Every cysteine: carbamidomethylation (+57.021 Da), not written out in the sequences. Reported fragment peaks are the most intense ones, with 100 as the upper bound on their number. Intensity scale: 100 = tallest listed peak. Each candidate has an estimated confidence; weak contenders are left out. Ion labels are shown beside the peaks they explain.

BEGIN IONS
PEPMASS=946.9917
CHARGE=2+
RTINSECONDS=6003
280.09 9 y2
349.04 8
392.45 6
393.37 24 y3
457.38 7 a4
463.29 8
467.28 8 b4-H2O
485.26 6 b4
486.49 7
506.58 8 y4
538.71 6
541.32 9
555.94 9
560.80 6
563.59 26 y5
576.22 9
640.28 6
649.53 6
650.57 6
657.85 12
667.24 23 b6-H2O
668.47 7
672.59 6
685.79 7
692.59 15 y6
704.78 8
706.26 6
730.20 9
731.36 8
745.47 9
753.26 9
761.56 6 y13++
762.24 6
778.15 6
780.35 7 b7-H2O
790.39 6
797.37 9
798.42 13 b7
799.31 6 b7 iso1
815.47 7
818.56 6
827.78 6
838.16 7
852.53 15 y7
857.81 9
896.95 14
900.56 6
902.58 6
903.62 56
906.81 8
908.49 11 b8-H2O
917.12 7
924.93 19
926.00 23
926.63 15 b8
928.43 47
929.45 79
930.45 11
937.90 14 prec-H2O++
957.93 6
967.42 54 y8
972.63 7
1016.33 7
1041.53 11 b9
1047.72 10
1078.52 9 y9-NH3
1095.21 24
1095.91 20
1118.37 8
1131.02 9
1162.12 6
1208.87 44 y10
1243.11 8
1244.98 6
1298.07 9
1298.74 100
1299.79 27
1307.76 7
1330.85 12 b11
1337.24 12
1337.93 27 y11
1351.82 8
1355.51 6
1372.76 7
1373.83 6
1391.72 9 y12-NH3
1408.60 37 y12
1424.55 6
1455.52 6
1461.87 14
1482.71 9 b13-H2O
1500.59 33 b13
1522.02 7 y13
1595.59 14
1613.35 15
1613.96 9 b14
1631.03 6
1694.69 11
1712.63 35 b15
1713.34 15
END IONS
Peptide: EELIAELQDCEGLIVR[Label:13C(6)]
Confidence: high
Other candidates: none found
Mods: a heavy SILAC label on R16
Elemental formula: C74[13C]6H135N21O29S
Monoisotopic mass: 1891.9657 Da
Error: +1.7 ppm
Source protein: D-3-phosphoglycerate dehydrogenase (Phgdh, Q61753)
Protein positions: 39-54
Taxon: Mus musculus
Precursor neutral mass: 1891.969 Da
Order taken from the database: E1-L3

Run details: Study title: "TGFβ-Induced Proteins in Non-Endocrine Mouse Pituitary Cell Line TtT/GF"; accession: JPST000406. The sample was taken from Mus musculus. Sample details: strain: TtT/GF; material: cultured cells; silac mix: vehicle (light) and TGFβ (heavy); fraction: fraction 1. For digestion, trypsin was used. Instrument used: LTQ Orbitrap. MS2 resolution: low (0.5 m/z tolerance).